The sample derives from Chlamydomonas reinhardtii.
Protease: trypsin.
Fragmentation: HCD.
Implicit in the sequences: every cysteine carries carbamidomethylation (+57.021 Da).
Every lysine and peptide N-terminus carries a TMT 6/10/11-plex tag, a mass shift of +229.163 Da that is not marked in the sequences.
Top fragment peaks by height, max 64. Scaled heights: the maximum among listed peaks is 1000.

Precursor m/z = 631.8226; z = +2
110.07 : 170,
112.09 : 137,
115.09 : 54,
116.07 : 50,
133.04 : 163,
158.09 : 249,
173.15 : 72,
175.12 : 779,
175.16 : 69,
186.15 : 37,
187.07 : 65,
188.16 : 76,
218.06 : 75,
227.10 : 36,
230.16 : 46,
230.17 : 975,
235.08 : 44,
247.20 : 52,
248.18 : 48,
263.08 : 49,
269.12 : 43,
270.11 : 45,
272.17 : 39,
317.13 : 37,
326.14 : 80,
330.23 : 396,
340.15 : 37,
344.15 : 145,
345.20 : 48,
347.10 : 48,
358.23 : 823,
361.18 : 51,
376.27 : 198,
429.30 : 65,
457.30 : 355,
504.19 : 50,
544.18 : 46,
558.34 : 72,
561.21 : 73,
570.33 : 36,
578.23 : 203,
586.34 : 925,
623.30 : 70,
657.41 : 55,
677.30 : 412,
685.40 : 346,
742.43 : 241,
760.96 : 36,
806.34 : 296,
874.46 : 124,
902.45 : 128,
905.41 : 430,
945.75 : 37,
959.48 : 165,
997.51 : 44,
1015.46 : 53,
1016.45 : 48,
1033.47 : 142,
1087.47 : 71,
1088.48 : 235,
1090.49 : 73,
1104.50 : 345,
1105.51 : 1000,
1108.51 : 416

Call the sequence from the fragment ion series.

The precursor appears at m/z 631.8226 with charge 2+; its neutral mass is 1261.631 Da.

Series: y; read from: C-terminus; start: water plus a proton (19.018):
y1 175.12: +156.10 = R
y 361.18: +186.06 = perhaps W, or A + D, or E + G (order unknown)
y 578.23: +217.05 = perhaps C(+57.02) + G (order unknown)
y 677.30: +99.07 = V
y 806.34: +129.04 = E
y 905.41: +99.07 = V
Remainder from the last y ion to MH+: 357.23 = Q with the terminal +229.16

b-ion series, N-terminus onward, starting at 1.007 (a proton):
b1 358.23: +357.22 = Q with the terminal +229.16
b2 457.30: +99.07 = V
b3 586.34: +129.04 = E
b4 685.40: +99.06 = V
b5 742.43: +57.03 = G
b6 902.45: +160.02 = C(+57.02)
b7 959.48: +57.03 = G
Remainder from the last b ion to MH+ minus water: 285.15 = perhaps E + R, or V + W (order unknown)

b 959.48 plus y 175.12 differs from the neutral mass plus two protons by 129.05 = E

The matching sequence is QVEVGCGER, which has a calculated mass of 1261.629 Da.

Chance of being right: 0.99
Peak assignments: {"175.12": "y1", "361.18": "y3", "578.23": "y5", "677.30": "y6", "806.34": "y7", "905.41": "y8", "358.23": "b1", "457.30": "b2", "586.34": "b3", "685.40": "b4", "742.43": "b5", "902.45": "b6", "959.48": "b7", "158.09": "y1-NH3", "344.15": "y3-NH3", "504.19": "y4-NH3", "561.21": "y5-NH3", "330.23": "a1", "429.30": "a2", "558.34": "a3", "657.41": "a4", "874.46": "a6", "623.30": "p-NH3(2+)", "187.07": "internal-GE", "218.06": "internal-GC", "317.13": "internal-VGC", "347.10": "internal-CGE", "112.09": "R-NH3 immonium", "133.04": "C(cam) immonium", "230.17": "tag ion"}